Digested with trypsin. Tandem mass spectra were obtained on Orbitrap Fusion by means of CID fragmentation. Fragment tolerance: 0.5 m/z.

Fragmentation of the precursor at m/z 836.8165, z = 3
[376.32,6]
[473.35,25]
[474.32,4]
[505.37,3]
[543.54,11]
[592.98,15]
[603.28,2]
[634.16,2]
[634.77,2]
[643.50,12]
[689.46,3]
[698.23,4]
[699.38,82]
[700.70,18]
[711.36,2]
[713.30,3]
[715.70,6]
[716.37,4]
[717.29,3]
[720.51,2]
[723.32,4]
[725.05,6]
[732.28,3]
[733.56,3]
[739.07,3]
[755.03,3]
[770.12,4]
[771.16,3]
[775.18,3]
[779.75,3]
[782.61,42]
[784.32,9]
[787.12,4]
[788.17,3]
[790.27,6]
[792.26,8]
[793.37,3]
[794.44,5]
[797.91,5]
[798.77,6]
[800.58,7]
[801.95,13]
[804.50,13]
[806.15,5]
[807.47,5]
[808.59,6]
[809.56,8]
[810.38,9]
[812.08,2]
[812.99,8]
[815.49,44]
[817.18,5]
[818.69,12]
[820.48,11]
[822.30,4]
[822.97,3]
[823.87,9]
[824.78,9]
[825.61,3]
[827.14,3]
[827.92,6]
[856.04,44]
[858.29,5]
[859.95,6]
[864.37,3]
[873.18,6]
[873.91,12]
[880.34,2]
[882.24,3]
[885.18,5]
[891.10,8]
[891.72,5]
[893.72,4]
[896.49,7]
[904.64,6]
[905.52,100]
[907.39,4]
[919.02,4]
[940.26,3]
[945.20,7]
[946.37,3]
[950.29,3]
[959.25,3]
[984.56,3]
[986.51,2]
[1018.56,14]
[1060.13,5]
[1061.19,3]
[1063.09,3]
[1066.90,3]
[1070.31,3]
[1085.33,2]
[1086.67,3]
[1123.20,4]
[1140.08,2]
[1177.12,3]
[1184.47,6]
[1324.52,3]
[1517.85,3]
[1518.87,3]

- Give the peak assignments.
  376.32  y1
473.35  y2
699.38  y4
1324.52  y9
543.54  b6^2
592.98  b7^2
643.50  b8^2
782.61  b10^2
856.04  b11^2
905.52  b12^2
1018.56  b14^2
810.38  y12-H2O^2
474.32  y2+i

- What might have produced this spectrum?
  (tmt)-K(tmt)GINTLVTYDM(ox)VPEPK(tmt)
Posterior probability: 99%

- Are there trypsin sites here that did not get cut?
  The number of missed sites is 1: after K1.

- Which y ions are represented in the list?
  y1, y2, y4 and y9.

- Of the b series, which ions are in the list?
  b6, b7, b8, b10, b11, b12 and b14.

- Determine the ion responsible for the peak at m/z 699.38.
  The peak at m/z 699.38 comes from y4, that is, the last 4 residues (PEPK), charge 1+.